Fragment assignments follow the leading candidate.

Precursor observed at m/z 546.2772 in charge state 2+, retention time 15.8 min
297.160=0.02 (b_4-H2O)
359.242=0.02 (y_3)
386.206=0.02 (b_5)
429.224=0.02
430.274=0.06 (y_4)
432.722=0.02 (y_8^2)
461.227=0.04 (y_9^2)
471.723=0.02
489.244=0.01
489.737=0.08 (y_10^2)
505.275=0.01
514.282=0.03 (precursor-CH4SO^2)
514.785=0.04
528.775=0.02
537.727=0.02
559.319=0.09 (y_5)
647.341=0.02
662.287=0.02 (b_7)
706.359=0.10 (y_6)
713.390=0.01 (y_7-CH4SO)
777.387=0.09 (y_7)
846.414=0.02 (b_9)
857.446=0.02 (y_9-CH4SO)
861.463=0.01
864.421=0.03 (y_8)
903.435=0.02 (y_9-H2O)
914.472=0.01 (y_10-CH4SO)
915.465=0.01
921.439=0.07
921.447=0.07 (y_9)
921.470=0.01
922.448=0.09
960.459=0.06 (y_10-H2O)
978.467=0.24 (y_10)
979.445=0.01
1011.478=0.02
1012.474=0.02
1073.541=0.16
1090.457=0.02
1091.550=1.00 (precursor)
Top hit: IGGSAM[+15.9949]EAIAR (0.99)
Mods: oxidation on M6
Theoretical neutral mass: 1090.5441 Da
Precursor mass error: -3.9 ppm
Intensity explained: 78%
Backbone bonds with an ion: 9 of 10
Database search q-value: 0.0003
Measured neutral mass: 1090.540 Da
Residues the ladder does not order: A10-R11

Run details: The digest was prepared with trypsin. Acquisition instrument: timsTOF Pro.